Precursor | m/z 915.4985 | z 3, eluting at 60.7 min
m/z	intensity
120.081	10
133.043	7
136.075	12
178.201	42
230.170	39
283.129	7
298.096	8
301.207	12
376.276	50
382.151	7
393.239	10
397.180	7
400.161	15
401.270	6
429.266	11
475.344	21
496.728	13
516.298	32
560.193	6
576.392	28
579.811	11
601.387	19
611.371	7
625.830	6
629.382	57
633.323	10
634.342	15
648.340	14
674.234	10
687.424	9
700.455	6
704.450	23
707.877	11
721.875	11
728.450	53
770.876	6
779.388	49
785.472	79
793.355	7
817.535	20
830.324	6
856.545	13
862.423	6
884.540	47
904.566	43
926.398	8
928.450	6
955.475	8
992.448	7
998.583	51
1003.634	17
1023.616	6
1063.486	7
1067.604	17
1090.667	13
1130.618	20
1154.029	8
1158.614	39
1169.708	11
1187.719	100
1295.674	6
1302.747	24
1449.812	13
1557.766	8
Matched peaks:
376.28: y1
475.34: y2
576.39: y3
704.45: y4
817.54: y5
904.57: y6
1003.63: y7
1090.67: y8
1187.72: y9
1302.75: y10
1449.81: y11
301.21: b1
429.27: b3
516.30: b4
629.38: b5
728.45: b6
785.47: b7
884.54: b8
998.58: b9
1158.61: b10
1295.67: b11
648.34: b11++
721.88: b12++
1557.77: b13
779.39: b13++
687.42: y4-NH3
1169.71: y9-H2O
611.37: b5-H2O
770.88: b13-NH3++
862.42: b15-H2O++
955.48: b17-H2O++
401.27: a3
601.39: a5
700.46: a6
856.55: a8
1130.62: a10
298.10: int C[+57.0215]H
400.16: int HFD
560.19: int C[+57.0215]HFD
120.08: imm F
133.04: imm C(cam)
230.17: intact tag
Assignment: [+229.1629]-AGASIVGVNC[+57.0215]HFDPSVSLQTVK[+229.1629] (confidence 0.99)
Modified residues: a TMT 6/10/11-plex tag on the N-terminus, carbamidomethylation on C10 and a TMT 6/10/11-plex tag on K22
Molecular formula: C115[13C]8H200N30[15N]2O36S
Precursor mass error: +0.1 ppm
Share of listed intensity explained: 81%
Bonds covered: 20 of 21
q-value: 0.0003
Protein: Betaine--homocysteine S-methyltransferase 1 (Bhmt, O35490)
Position in protein: 208-229
Species: Mus musculus
Precursor neutral mass: 2743.474 Da
Order not fixed by the main ion series: G2-A3

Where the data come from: The sample analysed here came from Mus musculus. The peptides come from proteins digested with trypsin. Spectra were recorded on Orbitrap Fusion Lumos using HCD fragmentation.